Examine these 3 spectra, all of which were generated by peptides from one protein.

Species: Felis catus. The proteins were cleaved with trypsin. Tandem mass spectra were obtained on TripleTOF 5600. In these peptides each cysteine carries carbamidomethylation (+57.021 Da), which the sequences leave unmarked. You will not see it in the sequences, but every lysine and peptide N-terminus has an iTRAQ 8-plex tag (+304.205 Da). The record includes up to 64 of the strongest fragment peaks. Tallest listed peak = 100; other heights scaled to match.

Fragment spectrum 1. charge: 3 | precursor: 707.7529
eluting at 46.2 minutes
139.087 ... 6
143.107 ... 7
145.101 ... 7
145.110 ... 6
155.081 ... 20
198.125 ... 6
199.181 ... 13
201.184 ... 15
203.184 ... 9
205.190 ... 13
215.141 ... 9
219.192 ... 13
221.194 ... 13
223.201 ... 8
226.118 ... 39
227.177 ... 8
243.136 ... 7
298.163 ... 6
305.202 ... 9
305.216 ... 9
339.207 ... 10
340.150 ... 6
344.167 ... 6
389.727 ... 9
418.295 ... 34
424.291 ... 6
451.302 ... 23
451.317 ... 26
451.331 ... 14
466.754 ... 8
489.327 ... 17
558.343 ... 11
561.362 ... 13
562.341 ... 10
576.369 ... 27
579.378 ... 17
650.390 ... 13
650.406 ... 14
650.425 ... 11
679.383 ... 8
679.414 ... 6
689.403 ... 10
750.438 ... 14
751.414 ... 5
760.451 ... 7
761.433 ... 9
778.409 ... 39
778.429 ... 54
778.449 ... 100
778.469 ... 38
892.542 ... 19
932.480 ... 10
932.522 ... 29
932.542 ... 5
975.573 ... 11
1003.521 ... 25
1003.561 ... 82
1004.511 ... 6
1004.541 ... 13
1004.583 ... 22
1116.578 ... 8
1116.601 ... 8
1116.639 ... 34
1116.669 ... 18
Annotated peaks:
mz,ion
451.317,y1
579.378,y2
650.406,y3
892.542,y5
418.295,b1
489.327,b2
576.369,b3
778.449,b5
932.522,b7
1003.561,b8
1116.639,b9
562.341,y2-NH3
761.433,y4-H2O
689.403,b4-H2O
226.118,internal APG
305.216,cleaved tag
Top candidate: IASMAPGALLLEAQK (very strong, 99%)

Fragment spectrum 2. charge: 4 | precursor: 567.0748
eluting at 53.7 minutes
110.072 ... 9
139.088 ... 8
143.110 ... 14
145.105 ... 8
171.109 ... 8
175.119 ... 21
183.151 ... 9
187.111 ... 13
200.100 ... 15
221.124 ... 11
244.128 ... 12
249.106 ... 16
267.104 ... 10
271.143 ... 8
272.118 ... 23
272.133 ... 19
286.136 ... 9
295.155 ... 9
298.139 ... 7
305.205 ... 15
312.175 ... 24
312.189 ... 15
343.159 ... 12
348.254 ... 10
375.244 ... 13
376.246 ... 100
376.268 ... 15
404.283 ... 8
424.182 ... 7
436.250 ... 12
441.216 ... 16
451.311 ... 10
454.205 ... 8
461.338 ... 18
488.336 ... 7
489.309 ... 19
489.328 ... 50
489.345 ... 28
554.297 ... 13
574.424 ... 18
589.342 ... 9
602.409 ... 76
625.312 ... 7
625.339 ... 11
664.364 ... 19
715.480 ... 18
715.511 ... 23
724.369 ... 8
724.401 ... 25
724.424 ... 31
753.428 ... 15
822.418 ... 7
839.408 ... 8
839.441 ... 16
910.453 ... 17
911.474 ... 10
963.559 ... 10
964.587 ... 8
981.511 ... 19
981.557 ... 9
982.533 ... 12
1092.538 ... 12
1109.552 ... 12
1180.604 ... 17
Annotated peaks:
mz,ion
175.119,y1
312.175,y2
441.216,y3
554.297,y4
625.339,y5
724.401,y6
839.441,y7
910.453,y8
981.511,y9
1109.552,y10
1180.604,y11
376.246,b1
489.328,b2
602.409,b3
715.511,b4
295.155,y2-NH3
424.182,y3-NH3
822.418,y7-NH3
1092.538,y10-NH3
348.254,a1
461.338,a2
574.424,a3
200.100,internal AQ
267.104,internal EH
286.136,internal DVA
343.159,internal GDVA
110.072,immonium H
Top candidate: ALLLVGDVAQAADVAIEHR (very strong, 99%)

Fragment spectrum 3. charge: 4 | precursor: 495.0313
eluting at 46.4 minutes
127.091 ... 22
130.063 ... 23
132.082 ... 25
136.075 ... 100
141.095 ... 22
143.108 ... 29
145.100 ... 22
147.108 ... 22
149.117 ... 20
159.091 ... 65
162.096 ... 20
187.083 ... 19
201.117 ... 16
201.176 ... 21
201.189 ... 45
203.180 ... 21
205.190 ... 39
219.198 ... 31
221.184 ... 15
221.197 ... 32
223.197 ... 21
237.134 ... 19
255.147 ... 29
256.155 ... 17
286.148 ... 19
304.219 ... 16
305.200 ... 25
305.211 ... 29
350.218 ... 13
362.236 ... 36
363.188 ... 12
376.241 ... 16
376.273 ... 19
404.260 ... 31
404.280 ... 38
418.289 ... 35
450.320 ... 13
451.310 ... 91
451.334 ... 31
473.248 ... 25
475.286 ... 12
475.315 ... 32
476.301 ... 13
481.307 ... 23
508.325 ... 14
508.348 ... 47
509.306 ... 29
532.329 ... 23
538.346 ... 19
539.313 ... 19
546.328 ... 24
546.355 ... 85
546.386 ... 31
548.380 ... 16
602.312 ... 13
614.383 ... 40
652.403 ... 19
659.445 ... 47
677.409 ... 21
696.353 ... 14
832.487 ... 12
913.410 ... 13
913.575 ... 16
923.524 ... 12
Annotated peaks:
mz,ion
451.310,y1
614.383,y2
832.487,y4
404.280,b1
475.315,b2
546.355,b3
659.445,b4
136.075,immonium Y
305.211,cleaved tag
Top candidate: VAALQTAADAFYK (very strong, 99%)

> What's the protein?
Vacuolar protein sorting-associated protein 16 homolog (VPS16, A0ABI8A607).

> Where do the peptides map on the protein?
IASMAPGALLLEAQK (340-354), VAALQTAADAFYK (647-659), ALLLVGDVAQAADVAIEHR (786-804).

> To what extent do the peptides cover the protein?
covered=47; length=838 residues; coverage=6%